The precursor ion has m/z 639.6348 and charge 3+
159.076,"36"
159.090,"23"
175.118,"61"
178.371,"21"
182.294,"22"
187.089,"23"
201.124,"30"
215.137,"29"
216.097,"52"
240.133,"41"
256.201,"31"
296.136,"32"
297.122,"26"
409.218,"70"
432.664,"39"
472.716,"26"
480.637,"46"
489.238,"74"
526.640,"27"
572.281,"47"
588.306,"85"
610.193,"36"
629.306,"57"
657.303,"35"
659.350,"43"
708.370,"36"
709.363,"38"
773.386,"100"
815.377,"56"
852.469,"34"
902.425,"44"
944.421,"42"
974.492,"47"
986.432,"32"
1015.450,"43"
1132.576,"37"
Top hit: (cam)-THLYGWEAENAVENAR
Confidence: fair, 65%
Could also be: TH(cam)LYGWEAENAVENAR (speculative, 20%)
The site of the modification is ambiguous.
Peak annotations for the leading candidate:
159.076,"36" b1
159.090,"23" W immonium
175.118,"61" y1
178.371,"21" unassigned
182.294,"22" unassigned
187.089,"23" unassigned
201.124,"30" unassigned
215.137,"29" unassigned
216.097,"52" unassigned
240.133,"41" unassigned
256.201,"31" unassigned
296.136,"32" b2
297.122,"26" unassigned
409.218,"70" b3
432.664,"39" unassigned
472.716,"26" b7^2
480.637,"46" unassigned
489.238,"74" y4
526.640,"27" unassigned
572.281,"47" b4
588.306,"85" y5
610.193,"36" unassigned
629.306,"57" b5
657.303,"35" unassigned
659.350,"43" y6
708.370,"36" unassigned
709.363,"38" unassigned
773.386,"100" y7
815.377,"56" b6
852.469,"34" unassigned
902.425,"44" y8
944.421,"42" b7
974.492,"47" unassigned
986.432,"32" unassigned
1015.450,"43" b8
1132.576,"37" unassigned

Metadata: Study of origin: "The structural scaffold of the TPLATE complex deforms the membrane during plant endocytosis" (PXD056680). The sample was obtained from Arabidopsis thaliana. Purified TPLATE complex crosslinked with DSSO in solution, reduced, alkylated, Trypsin/LysC digested; nanoLC on 50 cm μPAC C18 column, Orbitrap Fusion Lumos data-dependent acquisition with stepped HCD. Protein digestion was performed with trypsin.